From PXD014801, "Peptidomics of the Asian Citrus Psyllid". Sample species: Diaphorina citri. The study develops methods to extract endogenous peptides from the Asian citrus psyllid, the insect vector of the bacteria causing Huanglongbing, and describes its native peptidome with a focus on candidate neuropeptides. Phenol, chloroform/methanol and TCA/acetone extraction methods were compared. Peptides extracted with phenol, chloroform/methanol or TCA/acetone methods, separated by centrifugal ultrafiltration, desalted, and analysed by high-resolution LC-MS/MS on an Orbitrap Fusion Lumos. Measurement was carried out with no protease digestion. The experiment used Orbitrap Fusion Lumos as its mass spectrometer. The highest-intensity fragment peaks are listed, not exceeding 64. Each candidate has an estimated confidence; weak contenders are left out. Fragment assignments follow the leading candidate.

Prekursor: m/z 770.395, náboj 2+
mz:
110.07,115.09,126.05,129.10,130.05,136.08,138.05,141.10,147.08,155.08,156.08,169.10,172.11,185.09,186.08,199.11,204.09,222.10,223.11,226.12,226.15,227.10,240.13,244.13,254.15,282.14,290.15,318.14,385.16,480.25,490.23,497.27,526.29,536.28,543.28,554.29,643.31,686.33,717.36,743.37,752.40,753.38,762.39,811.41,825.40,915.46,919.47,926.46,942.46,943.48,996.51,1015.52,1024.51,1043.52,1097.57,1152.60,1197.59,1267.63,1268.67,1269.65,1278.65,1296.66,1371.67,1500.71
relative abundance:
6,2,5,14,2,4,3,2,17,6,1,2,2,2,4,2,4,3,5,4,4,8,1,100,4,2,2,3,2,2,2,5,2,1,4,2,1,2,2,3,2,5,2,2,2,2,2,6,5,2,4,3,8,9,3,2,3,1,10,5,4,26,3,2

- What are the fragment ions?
  130.05 (y1-17); 136.08 (immonium Y); 141.10 (int AP-28); 147.08 (y1); 155.08 (int PG); 169.10 (int AP); 185.09 (int PS); 199.11 (int PT); 226.12 (y2-18); 226.15 (int KP); 227.10 (y2-17); 244.13 (y2); 254.15 (int PGV); 282.14 (int PPS); 480.25 (y5-17); 490.23 (int PTYGA); 497.27 (y5); 526.29 (a6); 536.28 (b6-18); 554.29 (b6); 643.31 (int PPSPTY); 752.40 (b8); 915.46 (b9); 1015.52 (a11); 1043.52 (b11); 1197.59 (b13); 1267.63 (y13); 1268.67 (a14); 1278.65 (b14-18); 1296.66 (b14)

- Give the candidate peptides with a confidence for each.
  {"SGKPPSPTYGAPGVPQ": 0.99}